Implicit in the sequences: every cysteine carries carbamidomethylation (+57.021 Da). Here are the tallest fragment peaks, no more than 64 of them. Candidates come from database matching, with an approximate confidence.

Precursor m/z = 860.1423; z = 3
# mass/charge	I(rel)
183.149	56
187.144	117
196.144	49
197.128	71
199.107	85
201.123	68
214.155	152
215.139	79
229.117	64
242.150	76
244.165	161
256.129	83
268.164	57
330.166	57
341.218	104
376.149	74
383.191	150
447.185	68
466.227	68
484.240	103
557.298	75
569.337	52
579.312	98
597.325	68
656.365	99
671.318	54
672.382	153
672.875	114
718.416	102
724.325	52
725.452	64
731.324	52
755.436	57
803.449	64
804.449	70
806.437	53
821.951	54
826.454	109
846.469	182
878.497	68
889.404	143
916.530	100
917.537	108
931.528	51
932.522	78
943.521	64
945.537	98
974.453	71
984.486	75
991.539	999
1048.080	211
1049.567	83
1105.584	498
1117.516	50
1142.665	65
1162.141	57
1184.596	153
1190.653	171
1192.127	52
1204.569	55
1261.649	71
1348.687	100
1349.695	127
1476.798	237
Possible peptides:
1) TPGLDLPELALDSVGFIDRLPSPR | probable
Modifications: none; Precursor error: +9.6 ppm; Explained intensity: 44%; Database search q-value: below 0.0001; Protein match: Sulfotransferase domain-containing protein (A0A7M7GGC4); Taxon: Nasonia vitripennis; Observed mass: 2577.405 Da
Peak identities: 991.539: y18^2+ | 1105.584: y20^2+ | 1048.080: y19^2+ | 1190.653: y22^2+ | 672.382: y12^2+ | 383.191: int. PGLD | 826.454: y23^3+ | 484.240: b5 | 579.312: b6-H2O | 199.107: b2 | 256.129: b3 | 597.325: b6 | 878.497: y16^2+ | 466.227: b5-H2O | 725.452: y6 | 1162.141: y21^2+ | 268.164: int. PGL | 821.951: y15^2+ | 569.337: y5

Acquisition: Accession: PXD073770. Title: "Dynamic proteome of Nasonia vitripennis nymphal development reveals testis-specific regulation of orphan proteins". Taxonomy: Nasonia vitripennis. Proteins were subjected to digestion with trypsin. The peptides were measured on Q Exactive HF.